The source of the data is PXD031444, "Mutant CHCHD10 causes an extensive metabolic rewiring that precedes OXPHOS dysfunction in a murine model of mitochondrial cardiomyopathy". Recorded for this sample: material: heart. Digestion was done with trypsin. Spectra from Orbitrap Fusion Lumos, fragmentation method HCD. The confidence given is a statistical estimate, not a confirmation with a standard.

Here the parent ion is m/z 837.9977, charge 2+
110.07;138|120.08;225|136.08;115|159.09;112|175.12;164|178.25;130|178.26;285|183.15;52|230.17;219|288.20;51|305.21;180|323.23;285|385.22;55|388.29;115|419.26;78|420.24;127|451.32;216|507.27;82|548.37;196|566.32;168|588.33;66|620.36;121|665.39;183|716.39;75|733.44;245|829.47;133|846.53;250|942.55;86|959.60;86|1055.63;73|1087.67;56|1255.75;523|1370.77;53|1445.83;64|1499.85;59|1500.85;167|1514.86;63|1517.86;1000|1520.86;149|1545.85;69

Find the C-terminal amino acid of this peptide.
It is arginine (R).

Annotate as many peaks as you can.
175.12	y1
288.20	y2
588.33	y4
716.39	y5
829.47	y6
942.55	y7
1055.63	y8
1255.75	y10
420.24	b1
507.27	b2
620.36	b3
733.44	b4
846.53	b5
959.60	b6
1087.67	b7
385.22	y3-NH3
1370.77	b9-NH3
159.09	imm(W)
305.21	intact tag

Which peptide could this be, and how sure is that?
[TMTpro]-DSLLIIQWNIR
Confidence: 99%